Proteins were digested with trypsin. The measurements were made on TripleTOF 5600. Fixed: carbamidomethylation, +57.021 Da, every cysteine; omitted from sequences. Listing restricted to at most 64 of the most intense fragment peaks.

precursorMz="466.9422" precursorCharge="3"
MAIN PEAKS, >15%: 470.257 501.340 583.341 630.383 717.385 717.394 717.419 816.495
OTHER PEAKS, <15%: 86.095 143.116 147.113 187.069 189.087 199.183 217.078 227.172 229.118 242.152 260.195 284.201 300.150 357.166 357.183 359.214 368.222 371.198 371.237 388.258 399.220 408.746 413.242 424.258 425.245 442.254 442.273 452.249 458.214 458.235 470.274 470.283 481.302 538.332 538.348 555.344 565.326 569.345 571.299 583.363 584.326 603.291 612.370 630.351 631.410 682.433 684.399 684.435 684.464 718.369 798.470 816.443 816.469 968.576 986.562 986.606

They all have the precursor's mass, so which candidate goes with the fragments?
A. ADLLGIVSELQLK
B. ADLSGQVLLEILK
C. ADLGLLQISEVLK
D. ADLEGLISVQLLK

A; ADLLGIVSELQLK.

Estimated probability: 0.99
Marked peaks:
y6	717.419
b5	470.257
y4	501.340
y5	630.383
b6	583.341
y7	816.495
b5-18	452.249
Imm-L/I	86.095
y3	388.258
y6^2	359.214
y7^2	408.746
y2	260.195
b6-18	565.326
y5-18	612.370
b3	300.150
DL internal	229.118
LQ internal	242.152
b2	187.069
y1	147.113
b4	413.242
y9	986.606
y7-18	798.470
y9-18	968.576